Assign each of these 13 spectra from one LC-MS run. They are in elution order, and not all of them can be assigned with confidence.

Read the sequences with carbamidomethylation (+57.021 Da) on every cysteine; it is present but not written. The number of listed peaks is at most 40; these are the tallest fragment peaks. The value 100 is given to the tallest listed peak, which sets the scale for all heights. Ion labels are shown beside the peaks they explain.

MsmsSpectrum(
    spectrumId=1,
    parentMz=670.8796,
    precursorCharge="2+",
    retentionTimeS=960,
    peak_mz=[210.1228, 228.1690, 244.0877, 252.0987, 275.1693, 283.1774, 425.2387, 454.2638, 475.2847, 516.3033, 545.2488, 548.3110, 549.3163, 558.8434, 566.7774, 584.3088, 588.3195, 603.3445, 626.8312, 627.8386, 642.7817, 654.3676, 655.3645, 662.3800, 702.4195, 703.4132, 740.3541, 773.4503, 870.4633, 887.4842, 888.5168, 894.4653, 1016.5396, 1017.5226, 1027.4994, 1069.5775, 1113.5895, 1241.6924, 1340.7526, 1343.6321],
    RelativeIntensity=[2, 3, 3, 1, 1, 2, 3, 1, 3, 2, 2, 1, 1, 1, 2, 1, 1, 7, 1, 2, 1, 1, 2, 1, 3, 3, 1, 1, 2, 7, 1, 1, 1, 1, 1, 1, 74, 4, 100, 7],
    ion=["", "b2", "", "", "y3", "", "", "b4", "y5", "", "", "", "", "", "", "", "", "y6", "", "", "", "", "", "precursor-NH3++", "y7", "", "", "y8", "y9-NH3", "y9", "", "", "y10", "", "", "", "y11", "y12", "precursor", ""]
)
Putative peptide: VKPENAVQTVGAK
Reliability: near certain, 99%
Mass error: -1.0 ppm
Share of listed intensity explained: 82%
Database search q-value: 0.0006
Measured neutral mass: 1339.745 Da
Termini: one end was not made by the enzyme

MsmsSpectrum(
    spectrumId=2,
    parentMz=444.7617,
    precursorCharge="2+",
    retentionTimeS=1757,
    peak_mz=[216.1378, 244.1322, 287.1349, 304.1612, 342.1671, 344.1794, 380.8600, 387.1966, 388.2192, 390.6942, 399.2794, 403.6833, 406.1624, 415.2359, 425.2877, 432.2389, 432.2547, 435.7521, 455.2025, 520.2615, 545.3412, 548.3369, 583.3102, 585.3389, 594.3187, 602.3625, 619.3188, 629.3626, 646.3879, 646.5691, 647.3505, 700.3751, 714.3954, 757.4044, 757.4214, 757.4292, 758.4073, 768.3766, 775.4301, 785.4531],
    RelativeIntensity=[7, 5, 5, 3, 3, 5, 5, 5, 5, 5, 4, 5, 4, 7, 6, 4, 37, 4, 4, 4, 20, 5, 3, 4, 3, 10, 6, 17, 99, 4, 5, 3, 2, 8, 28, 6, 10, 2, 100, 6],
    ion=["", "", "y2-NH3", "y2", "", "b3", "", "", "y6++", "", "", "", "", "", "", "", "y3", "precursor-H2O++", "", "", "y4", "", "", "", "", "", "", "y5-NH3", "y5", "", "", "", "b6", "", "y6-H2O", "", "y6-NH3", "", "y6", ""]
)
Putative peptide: IETIKER
Reliability: near certain, 99%
Mass error: +1.4 ppm
Share of listed intensity explained: 72%
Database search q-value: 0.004
Measured neutral mass: 887.509 Da
Termini: one end was not made by the enzyme

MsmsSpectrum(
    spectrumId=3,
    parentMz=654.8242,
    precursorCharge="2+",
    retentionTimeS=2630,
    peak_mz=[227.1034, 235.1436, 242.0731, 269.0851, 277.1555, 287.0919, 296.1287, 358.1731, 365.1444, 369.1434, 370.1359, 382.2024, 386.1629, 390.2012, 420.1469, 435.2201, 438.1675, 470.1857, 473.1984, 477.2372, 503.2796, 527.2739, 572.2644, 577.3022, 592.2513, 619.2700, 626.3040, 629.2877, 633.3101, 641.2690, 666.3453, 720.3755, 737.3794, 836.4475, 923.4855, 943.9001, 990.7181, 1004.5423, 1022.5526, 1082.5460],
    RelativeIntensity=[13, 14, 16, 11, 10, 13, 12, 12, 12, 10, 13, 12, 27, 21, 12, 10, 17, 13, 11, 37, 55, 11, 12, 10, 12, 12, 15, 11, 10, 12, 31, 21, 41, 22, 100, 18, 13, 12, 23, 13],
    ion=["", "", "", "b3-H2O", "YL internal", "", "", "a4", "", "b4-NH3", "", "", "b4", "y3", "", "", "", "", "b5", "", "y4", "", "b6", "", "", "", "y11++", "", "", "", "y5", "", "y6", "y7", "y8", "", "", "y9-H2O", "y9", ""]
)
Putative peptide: GN(deam)NVSVAYLENK
Reliability: very likely, 85%
Other contenders: GNN(deam)VSVAYLENK (long shot, 15%)
Localization is not certain.
Mass error: -1.4 ppm
Share of listed intensity explained: 55%
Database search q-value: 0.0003
Measured neutral mass: 1307.634 Da

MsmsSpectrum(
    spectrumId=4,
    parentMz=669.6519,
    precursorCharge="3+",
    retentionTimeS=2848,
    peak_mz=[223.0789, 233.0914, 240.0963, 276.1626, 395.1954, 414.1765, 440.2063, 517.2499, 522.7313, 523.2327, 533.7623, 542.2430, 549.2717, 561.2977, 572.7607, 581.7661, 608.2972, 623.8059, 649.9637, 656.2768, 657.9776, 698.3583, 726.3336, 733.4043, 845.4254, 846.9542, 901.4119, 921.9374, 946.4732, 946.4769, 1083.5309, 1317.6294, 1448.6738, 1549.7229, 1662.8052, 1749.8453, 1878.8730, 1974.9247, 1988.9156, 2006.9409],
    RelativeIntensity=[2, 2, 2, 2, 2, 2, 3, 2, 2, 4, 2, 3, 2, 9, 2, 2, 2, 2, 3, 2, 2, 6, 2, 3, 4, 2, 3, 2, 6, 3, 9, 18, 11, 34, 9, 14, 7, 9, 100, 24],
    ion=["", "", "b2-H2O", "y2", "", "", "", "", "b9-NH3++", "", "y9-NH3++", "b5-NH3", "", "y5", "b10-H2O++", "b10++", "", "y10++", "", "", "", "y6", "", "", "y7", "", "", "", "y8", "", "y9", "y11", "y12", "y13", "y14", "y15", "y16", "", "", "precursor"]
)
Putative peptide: QESITMAYHTFHGVETR
Reliability: near certain, 99%
Mass error: +1.1 ppm
Share of listed intensity explained: 53%
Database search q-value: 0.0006
Measured neutral mass: 2005.934 Da
Termini: one end was not made by the enzyme

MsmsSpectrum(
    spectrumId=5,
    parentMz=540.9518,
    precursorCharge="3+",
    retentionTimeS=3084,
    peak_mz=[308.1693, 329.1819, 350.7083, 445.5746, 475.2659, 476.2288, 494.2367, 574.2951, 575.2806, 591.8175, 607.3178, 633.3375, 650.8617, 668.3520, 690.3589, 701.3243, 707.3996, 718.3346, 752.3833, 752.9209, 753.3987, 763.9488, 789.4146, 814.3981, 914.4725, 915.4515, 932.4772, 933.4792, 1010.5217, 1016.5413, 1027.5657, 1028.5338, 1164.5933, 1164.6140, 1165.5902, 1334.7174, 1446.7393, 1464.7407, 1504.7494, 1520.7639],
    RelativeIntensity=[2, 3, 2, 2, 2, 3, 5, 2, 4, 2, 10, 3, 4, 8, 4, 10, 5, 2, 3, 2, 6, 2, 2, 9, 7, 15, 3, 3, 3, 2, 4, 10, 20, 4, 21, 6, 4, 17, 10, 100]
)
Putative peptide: not identified
Measured neutral mass: 1619.834 Da

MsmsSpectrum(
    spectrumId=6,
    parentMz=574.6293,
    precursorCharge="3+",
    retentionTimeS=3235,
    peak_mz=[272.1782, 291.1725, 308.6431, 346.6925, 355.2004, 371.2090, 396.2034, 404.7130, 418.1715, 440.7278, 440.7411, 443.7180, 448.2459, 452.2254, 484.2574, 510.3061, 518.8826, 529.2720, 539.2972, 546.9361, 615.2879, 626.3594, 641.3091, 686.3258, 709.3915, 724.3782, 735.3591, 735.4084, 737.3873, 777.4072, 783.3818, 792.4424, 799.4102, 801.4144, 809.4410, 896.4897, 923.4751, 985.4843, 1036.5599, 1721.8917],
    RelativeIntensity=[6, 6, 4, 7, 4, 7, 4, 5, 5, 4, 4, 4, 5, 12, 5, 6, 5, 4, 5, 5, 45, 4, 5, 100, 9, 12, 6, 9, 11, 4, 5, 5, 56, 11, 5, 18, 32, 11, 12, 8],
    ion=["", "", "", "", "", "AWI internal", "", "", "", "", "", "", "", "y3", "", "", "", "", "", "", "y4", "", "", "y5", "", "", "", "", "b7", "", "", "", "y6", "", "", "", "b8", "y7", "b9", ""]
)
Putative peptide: QKIGE(-h2o)QAWIAYYNR
Reliability: long shot, 35%
Measured neutral mass: 1720.866 Da

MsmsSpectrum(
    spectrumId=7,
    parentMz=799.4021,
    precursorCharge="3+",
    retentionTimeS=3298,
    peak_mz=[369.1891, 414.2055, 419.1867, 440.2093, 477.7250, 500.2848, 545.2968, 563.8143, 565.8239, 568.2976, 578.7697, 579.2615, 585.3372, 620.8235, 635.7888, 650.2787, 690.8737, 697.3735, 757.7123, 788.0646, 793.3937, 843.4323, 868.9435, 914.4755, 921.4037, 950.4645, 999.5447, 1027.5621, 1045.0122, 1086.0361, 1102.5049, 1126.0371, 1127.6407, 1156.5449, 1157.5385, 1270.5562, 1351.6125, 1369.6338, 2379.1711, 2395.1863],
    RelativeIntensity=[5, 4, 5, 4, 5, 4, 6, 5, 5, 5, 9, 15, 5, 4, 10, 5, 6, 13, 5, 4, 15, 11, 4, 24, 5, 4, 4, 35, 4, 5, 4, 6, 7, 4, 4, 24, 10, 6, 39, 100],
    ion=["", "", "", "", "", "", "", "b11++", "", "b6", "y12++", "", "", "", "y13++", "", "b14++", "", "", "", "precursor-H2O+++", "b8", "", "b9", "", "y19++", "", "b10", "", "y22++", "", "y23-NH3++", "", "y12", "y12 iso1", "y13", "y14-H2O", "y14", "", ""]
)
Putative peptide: KPEAAAQFALVNGT(-h2o)PGGTSSYGYK
Reliability: long shot, 25%
Other contenders: KPEAAAQFALVNGTPGGT(-h2o)SSYGYK (long shot, 5%)
Localization is not certain.
Measured neutral mass: 2395.184 Da

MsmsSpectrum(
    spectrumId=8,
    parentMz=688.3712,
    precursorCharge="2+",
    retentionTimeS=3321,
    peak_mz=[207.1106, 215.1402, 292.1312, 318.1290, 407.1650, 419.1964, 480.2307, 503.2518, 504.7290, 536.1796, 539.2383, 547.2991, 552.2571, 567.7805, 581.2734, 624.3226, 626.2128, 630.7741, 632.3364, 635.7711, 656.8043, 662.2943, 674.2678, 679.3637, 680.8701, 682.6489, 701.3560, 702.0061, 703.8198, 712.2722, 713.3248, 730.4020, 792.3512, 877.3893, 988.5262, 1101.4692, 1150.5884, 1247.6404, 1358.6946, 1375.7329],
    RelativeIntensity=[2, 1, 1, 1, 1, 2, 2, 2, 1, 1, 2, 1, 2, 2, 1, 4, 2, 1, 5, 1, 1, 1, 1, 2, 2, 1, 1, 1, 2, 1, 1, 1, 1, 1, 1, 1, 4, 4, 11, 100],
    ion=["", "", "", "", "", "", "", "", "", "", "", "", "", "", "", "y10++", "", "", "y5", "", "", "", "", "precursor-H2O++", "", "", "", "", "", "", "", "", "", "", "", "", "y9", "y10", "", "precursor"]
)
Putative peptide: KPYNQISEQLR
Reliability: likely, 80%
Measured neutral mass: 1374.728 Da

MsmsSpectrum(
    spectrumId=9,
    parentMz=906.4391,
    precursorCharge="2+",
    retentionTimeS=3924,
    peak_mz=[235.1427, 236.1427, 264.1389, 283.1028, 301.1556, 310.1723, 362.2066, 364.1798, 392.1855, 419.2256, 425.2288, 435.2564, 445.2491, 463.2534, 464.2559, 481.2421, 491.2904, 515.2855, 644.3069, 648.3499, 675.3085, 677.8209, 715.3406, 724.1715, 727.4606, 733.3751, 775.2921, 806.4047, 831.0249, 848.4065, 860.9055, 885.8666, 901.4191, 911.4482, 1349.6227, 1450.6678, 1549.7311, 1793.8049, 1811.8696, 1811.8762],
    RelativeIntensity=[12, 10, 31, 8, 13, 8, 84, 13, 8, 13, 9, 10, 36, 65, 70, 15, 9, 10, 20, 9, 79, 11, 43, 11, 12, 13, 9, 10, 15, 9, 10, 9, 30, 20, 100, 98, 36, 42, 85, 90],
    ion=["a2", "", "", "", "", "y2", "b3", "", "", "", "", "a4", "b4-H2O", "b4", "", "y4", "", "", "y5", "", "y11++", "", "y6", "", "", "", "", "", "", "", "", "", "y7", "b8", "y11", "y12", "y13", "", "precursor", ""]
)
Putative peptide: VYVTPSTYWAYGNYK
Reliability: near certain, 99%
Mass error: +3.9 ppm
Share of listed intensity explained: 63%
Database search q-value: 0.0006
Measured neutral mass: 1810.864 Da
Termini: one end was not made by the enzyme

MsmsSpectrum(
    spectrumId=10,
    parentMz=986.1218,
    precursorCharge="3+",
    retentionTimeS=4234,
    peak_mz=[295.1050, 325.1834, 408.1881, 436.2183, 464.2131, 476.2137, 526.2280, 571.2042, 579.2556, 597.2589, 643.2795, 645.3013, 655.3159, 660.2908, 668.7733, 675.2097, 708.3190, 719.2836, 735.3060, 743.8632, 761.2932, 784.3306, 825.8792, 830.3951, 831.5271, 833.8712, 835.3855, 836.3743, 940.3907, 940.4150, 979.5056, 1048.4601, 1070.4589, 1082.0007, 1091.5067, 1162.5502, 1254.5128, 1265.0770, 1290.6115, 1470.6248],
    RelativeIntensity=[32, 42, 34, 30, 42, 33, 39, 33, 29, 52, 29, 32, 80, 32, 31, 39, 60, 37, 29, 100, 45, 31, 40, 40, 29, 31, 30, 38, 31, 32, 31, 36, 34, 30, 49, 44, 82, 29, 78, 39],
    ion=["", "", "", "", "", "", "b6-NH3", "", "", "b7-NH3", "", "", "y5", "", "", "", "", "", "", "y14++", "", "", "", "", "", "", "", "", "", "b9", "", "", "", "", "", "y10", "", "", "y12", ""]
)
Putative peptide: GNASVNAYYQADNTPVAGYTAATVYMDK via the M+1 peak
Reliability: toss-up, 40%
Other contenders: GNASVNAYYQADN(deam)TPVAGYTAATVYMDK (long shot, 10%); GNASVNAYYQ(deam)ADNTPVAGYTAATVYMDK (long shot, 5%)
Measured neutral mass: 2955.344 Da (M+1 peak)

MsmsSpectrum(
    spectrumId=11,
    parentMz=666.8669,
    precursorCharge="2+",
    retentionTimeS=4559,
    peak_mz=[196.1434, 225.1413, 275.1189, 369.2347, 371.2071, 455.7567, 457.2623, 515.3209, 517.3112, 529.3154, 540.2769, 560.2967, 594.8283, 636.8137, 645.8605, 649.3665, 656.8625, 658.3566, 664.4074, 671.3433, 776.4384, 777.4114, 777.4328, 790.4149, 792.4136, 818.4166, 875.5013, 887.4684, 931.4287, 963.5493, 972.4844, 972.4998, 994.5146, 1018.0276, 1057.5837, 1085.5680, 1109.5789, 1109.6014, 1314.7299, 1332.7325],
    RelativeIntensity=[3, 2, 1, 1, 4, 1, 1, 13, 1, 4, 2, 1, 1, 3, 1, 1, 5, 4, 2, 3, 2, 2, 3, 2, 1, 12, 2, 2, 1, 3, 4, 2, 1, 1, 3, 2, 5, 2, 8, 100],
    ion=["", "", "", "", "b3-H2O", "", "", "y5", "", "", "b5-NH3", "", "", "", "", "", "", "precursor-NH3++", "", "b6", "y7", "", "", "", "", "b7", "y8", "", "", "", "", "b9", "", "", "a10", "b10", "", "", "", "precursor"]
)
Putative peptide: QLFS(-h2o)VNFPGLTK
Reliability: long shot, 35%
Measured neutral mass: 1331.719 Da

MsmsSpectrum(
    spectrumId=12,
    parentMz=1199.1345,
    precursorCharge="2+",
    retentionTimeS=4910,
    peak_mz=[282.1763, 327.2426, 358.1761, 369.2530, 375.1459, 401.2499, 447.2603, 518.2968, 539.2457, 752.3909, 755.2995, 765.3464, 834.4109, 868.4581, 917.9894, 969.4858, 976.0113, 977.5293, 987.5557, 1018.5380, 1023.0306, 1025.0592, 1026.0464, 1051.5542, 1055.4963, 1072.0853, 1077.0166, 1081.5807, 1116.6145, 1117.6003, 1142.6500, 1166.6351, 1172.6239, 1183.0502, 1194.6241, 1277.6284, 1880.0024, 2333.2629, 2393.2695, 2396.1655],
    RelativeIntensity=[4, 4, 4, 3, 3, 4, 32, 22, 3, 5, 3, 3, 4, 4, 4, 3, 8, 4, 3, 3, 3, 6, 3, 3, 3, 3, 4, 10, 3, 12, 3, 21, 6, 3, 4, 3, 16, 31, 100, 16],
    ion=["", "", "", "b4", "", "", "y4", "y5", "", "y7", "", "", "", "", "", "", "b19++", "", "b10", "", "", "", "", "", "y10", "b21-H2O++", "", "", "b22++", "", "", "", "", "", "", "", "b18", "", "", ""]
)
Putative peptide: VGVLVPIHGDLEITSDAYAPIAF
Reliability: very likely, 90%
Mass error: -3.5 ppm
Share of listed intensity explained: 26%
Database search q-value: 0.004
Measured neutral mass: 2396.254 Da
Termini: one end was not made by the enzyme

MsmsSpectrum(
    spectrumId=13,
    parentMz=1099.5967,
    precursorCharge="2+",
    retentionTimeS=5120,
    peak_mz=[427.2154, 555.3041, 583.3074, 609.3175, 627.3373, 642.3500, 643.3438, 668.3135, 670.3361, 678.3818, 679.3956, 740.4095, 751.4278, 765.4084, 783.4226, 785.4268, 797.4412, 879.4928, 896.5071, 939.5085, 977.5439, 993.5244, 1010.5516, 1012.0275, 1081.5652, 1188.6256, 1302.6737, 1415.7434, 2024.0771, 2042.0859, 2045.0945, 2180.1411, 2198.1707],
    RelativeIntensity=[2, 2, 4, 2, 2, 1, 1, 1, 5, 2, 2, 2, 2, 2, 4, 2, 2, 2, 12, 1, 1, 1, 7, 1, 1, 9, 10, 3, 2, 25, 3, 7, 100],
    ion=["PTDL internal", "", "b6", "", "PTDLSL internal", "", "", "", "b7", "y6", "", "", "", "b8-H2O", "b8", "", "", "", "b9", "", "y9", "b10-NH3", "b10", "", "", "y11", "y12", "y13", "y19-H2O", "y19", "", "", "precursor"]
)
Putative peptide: GVPTDLSLINPNDIATMSVLK
Reliability: very likely, 90%
Mass error: +5.7 ppm
Share of listed intensity explained: 86%
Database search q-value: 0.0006
Measured neutral mass: 2197.179 Da
Termini: one end was not made by the enzyme

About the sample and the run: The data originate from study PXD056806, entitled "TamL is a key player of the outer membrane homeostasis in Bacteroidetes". Derived from Flavobacterium johnsoniae. Sample conditions: medium: CYE medium. Protease used: trypsin. Recorded on timsTOF Pro.